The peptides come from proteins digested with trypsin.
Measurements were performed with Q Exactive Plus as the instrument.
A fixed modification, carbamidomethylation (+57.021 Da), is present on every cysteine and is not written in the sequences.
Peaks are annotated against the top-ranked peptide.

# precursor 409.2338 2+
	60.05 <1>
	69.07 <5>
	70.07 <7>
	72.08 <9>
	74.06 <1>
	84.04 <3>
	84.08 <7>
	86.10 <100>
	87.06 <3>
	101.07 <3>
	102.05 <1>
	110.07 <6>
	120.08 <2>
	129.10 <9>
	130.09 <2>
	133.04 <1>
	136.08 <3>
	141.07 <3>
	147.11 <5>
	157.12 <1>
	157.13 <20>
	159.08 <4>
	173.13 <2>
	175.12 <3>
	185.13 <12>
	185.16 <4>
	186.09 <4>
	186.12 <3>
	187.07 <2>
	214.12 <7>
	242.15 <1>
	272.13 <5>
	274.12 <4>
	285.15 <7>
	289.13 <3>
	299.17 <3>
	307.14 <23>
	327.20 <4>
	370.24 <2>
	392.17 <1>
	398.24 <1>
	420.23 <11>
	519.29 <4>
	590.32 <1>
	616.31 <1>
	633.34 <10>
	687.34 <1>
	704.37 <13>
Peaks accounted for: y(1) (147.11), y(2) (307.14), y(3) (420.23), y(5) (633.34), y(6) (704.37), b(2) (185.13), b(3) (299.17), b(4) (398.24), y(1)-H2O (129.10), y(1)-NH3 (130.09), y(2)-H2O (289.13), y(5)-NH3 (616.31), y(6)-NH3 (687.34), a(2) (157.13), a(4) (370.24), int AN (186.09), int NV-CO (186.12), int NV (214.12), int IC (274.12), int ANV (285.15), int NVI (327.20), imm(V) (72.08), imm(K-NH3) (84.08), imm(L/I) (86.10), imm(N) (87.06), imm(C(cam)) (133.04)
Match: IANVICK
Probability correct: 0.99
Calculated mass: 816.4528 Da | Bonds covered: 6 of 6 | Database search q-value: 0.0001 | Source protein: 40S ribosomal protein S18, putative (PBANKA_0922100, A0A509ALQ7) | Location: 42-48 | Taxon: Plasmodium berghei